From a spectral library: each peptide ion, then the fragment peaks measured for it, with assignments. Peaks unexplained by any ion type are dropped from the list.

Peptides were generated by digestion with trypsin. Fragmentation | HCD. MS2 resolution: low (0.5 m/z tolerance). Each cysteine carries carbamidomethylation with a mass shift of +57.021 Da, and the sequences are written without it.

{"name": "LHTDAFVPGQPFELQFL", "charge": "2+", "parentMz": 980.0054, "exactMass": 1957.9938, "mass_to_charge": [251.06, 279.21, 352.08, 449.07, 467.15, 538.22, 667.28, 685.41, 766.27, 784.32, 785.29, 893.44, 1066.47, 1175.51], "abundance": [247, 161, 225, 151, 181, 305, 313, 661, 360, 999, 207, 189, 221, 176], "ann": ["b2", "y2", "b3", "b4-H2O", "b4", "b5", "b6-H2O", "b6", "b7-H2O", "b7", "b7 M+1", "y7", "b10", "y10"]}
How sure: near certain, 99%

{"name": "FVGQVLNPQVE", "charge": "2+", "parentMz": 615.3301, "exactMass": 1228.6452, "mass_to_charge": [130.08, 148.04, 219.11, 247.09, 304.08, 375.08, 432.17, 472.23, 473.13, 503.24, 514.23, 531.23, 532.27, 586.31, 627.33, 644.43, 645.32, 741.36, 742.41, 758.40], "abundance": [189, 650, 999, 786, 119, 131, 251, 454, 137, 107, 180, 273, 105, 74, 94, 178, 70, 242, 78, 177], "ann": ["y1-H2O", "y1", "a2", "y2 or b2", "b3", "y3", "b4", "y4", "y4 M+1", "a5", "b5-NH3", "b5", "b5 M+1", "y5", "b6-NH3", "b6", "b6 M+1", "b7-NH3", "b7-NH3 M+1", "b7"]}
How sure: near certain, 99%

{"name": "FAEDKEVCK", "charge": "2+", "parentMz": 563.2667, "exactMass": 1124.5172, "mass_to_charge": [129.13, 147.15, 191.16, 201.03, 219.09, 289.17, 307.15, 406.25, 445.16, 463.18, 490.19, 517.26, 535.22, 573.18, 574.19, 646.29, 663.33, 703.33, 720.24, 721.12, 761.37, 762.33, 778.31, 889.37, 890.36, 891.26, 907.40, 978.48, 979.50, 980.41], "abundance": [441, 304, 999, 115, 550, 117, 605, 303, 104, 56, 438, 127, 180, 103, 148, 77, 170, 91, 94, 54, 84, 51, 161, 73, 234, 67, 209, 117, 349, 110], "ann": ["y1-H2O", "y1", "a2", "b2-H2O", "b2", "y2-H2O", "y2", "y3", "b4-H2O", "b4", "b8²⁺ or y8²⁺", "y4-H2O", "y4", "b5-H2O", "b5-NH3", "y5-NH3", "y5", "b6-NH3", "b6", "b6 M+1", "y6-NH3", "y6-NH3 M+1", "y6", "y7-H2O", "y7-NH3", "y7-NH3 M+1", "y7", "y8", "b8", "b8 M+1"]}
How sure: near certain, 99%

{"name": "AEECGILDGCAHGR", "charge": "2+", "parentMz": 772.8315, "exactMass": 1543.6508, "mass_to_charge": [173.08, 175.15, 201.13, 232.09, 440.16, 519.18, 600.26, 608.22, 632.30, 640.20, 657.30, 658.12, 885.40, 886.41, 998.63, 1055.46, 1056.44, 1215.49, 1216.46, 1344.58], "abundance": [209, 177, 306, 288, 107, 96, 159, 142, 135, 99, 729, 147, 999, 421, 147, 506, 155, 308, 115, 210], "ann": ["a2", "y1", "b2", "y2", "y4", "a5", "y5", "y11²⁺", "a6", "y6-NH3", "y6", "y6 M+1", "y8", "y8 M+1", "y9", "y10", "y10 M+1", "y11", "y11 M+1", "y12"]}
How sure: near certain, 99%